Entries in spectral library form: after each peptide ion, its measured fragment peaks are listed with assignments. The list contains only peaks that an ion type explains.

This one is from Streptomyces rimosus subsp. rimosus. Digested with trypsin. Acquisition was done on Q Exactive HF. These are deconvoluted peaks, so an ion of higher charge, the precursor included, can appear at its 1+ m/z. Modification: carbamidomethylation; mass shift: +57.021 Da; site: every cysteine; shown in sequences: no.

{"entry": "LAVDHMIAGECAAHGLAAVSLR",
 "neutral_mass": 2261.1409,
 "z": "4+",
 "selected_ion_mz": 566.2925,
 "peak_mz": [786.487, 1482.747, 175.120, 157.134, 1411.714, 1595.836, 667.325, 1726.881, 923.543, 185.129, 616.382, 518.272, 994.592, 352.162, 1225.653, 2149.075, 729.467, 545.345, 536.287, 1863.938, 890.453],
 "relInt": [100, 83, 59, 52, 48, 43, 41, 38, 37, 34, 33, 27, 26, 23, 23, 21, 19, 16, 16, 15, 13],
 "ann": ["y8", "y15", "y1", "a2", "y14", "y16", "b6", "y17", "y9", "b2", "y6", "b5-H2O", "y10", "int. VDH", "y12", "y21", "y7", "y5", "b5", "y18", "b9-H2O"]}
P(correct): 99%

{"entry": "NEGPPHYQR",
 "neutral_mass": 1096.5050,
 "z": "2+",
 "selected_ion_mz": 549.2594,
 "peak_mz": [175.120, 110.072, 700.355, 797.406, 854.427, 244.094, 427.716, 216.099, 155.082, 449.217, 102.055, 466.242, 158.093, 127.087, 603.301, 112.087, 84.045, 226.083, 302.155, 965.455, 136.076, 101.071, 87.056, 227.068, 303.179],
 "relInt": [100, 82, 77, 64, 46, 38, 25, 25, 23, 21, 20, 18, 17, 17, 17, 16, 10, 10, 10, 10, 9, 9, 8, 7, 6],
 "ann": ["y1", "H immonium", "y5", "y6", "y7", "b2", "y7++", "a2", "int. GP", "y3-NH3", "E immonium", "y3", "y1-NH3", "int. GP-CO", "y4", "R-NH3 immonium", "E-H2O immonium", "b2-H2O", "y4++", "y8-H2O", "Y immonium", "Q immonium", "a1", "b2-NH3", "y2"]}
P(correct): 99%

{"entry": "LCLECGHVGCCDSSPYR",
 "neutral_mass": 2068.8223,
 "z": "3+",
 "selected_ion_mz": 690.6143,
 "peak_mz": [1101.408, 1796.717, 1200.477, 274.122, 609.300, 1554.591, 1956.749, 246.128, 1683.628, 1665.608, 175.119, 1394.560, 884.353, 1044.382, 669.265, 435.236, 355.119, 724.325, 484.162, 522.263, 403.165, 195.088, 418.210, 1536.569, 237.133, 454.185, 1337.528],
 "relInt": [100, 43, 40, 35, 30, 24, 22, 22, 22, 18, 16, 14, 11, 10, 8, 8, 7, 7, 6, 5, 5, 4, 4, 4, 4, 4, 4],
 "ann": ["y9", "y15", "y10", "b2", "y5", "y13", "y16", "a2", "y14", "y14-H2O", "y1", "y12", "y7", "y8", "y11++", "y3", "int. CGH", "y6", "int. ECGH", "y4", "int. CLE", "int. GH", "y3-NH3", "y13-H2O", "int. HV", "int. CGHV", "y11"]}
P(correct): 99%